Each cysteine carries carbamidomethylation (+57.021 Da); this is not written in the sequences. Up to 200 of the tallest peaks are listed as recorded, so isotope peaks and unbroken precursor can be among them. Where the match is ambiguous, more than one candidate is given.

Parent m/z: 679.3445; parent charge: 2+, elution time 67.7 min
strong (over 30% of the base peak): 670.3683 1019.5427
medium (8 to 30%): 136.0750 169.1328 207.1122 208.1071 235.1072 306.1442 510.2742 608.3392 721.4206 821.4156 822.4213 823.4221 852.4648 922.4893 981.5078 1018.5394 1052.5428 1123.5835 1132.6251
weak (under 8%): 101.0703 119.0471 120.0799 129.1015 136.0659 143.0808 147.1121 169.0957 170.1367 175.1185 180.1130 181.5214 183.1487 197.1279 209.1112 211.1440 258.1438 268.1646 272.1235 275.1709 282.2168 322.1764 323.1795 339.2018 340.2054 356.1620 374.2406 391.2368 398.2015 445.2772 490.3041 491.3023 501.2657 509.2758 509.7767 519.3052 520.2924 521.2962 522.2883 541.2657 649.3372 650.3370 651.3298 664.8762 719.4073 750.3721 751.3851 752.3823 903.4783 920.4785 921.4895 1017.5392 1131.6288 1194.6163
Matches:
  YAAAEMLYAVQK, confident, 99%
Modifications: none
Calculated mass: 1356.6748 Da
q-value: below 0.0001
Order taken from the database: none
Peak annotations:
| m/z | ion |
|---|---|
| 136.08 | imm(Y) |
| 235.11 | b2 |
| 207.11 | a2 |
| 1052.54 | y9 |
| 1123.58 | y10 |
| 852.46 | y7 |
| 306.14 | b3 |
| 721.42 | y6 |
| 608.34 | y5 |
| 981.51 | y8 |
| 445.28 | y4 |
| 1194.62 | y11 |
| 275.17 | y2 |
| 374.24 | y3 |
| 258.14 | y2-NH3 |
| 147.11 | y1 |
| 272.12 | int(AAE) |
| 129.10 | y1-H2O |
| 101.07 | imm(Q) |
Apparently also in the isolation window: QPLPVATETMLR (2+, m/z 678.37): y1 175.12, b3 339.20, y4 520.29, y5 649.34, y7 821.42, y9 1017.54

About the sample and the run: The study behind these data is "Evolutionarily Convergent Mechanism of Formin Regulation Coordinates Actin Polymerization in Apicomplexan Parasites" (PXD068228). Sample species: Toxoplasma gondii ME49. Sample details: strain: ME49; extract: in-gel tryptic digest. Enzymatic digestion was performed using trypsin. These spectra were measured on Orbitrap Eclipse.